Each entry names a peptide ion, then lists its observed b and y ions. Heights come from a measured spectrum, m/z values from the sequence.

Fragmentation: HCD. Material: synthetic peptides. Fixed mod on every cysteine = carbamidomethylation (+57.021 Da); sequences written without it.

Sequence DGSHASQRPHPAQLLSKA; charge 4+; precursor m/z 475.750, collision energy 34
173.056 : 4 "b2"
218.150 : 18 "y2"
305.182 : 22 "y3"
358.501 : 7 "b10(3+)"
397.147 : 4 "b4"
414.253 : 13 "y8(2+)"
414.531 : 6 "b12(3+)"
418.266 : 14 "y4"
457.217 : 21 "b13(3+)"
468.184 : 5 "b5"
468.718 : 3 "b9(2+)"
501.951 : 4 "y14(3+)"
531.350 : 11 "y5"
537.247 : 100 "b10(2+)"
547.638 : 3 "y15(3+)"
585.774 : 6 "b11(2+)"
595.655 : 6 "y17(3+)"
621.292 : 29 "b12(2+)"
659.409 : 7 "y6"
673.389 : 4 "y12(2+)"
685.321 : 44 "b13(2+)"
730.446 : 6 "y7"
741.863 : 16 "b14(2+)"
752.423 : 4 "y14(2+)"

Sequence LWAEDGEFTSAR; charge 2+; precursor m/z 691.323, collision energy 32
175.119 : 6 "y1"
246.156 : 3 "y2"
300.171 : 50 "b2"
333.188 : 5 "y3"
371.208 : 9 "b3"
384.188 : 1 "y7(2+)"
434.236 : 8 "y4"
500.250 : 1 "b4"
506.223 : 1 "y9(2+)"
581.304 : 17 "y5"
615.277 : 1 "b5"
634.781 : 2 "y11(2+)"
672.299 : 1 "b6"
710.347 : 4 "y6"
767.368 : 37 "y7"
801.341 : 1 "b7"
882.395 : 31 "y8"
1011.438 : 35 "y9"
1082.475 : 100 "y10"
1268.554 : 4 "y11"

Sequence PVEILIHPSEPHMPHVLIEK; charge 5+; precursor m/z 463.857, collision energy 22
147.113 : 8 "y1"
197.128 : 12 "b2"
279.173 : 31 "y7(3+)"
301.200 : 8 "y5(2+)"
326.171 : 2 "b3"
389.239 : 9 "y3"
400.890 : 100 "y10(3+)"
401.745 : 10 "b7(2+)"
418.255 : 5 "y7(2+)"
439.255 : 7 "b4"
450.579 : 8 "b12(3+)"
483.776 : 7 "y8(2+)"
502.324 : 14 "y4"
505.266 : 46 "y13(3+)"
550.952 : 3 "y14(3+)"
552.339 : 9 "b5"
558.308 : 39 "b10(2+)"
572.296 : 29 "b15(3+)"
588.647 : 3 "y15(3+)"
600.832 : 9 "y10(2+)"
605.319 : 8 "b16(3+)"
626.342 : 8 "y16(3+)"
643.013 : 4 "b17(3+)"
664.036 : 12 "y17(3+)"
665.423 : 7 "b6"
757.395 : 3 "y13(2+)"
802.482 : 2 "b7"

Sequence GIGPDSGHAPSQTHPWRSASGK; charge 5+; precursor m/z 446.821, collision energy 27
147.113 : 10 "y1"
171.113 : 25 "b2"
228.134 : 4 "b3"
444.738 : 33 "y8(2+)"
447.893 : 9 "y12(3+)"
449.235 : 3 "y5"
480.244 : 47 "y13(3+)"
503.923 : 8 "y14(3+)"
513.267 : 13 "y9(2+)"
549.610 : 8 "y15(3+)"
563.791 : 5 "y10(2+)"
568.617 : 8 "y16(3+)"
597.628 : 26 "y17(3+)"
627.821 : 6 "y11(2+)"
635.970 : 100 "y18(3+)"
668.321 : 5 "y19(3+)"
671.337 : 10 "y12(2+)"
719.863 : 50 "y13(2+)"
755.381 : 12 "y14(2+)"
888.469 : 13 "y8"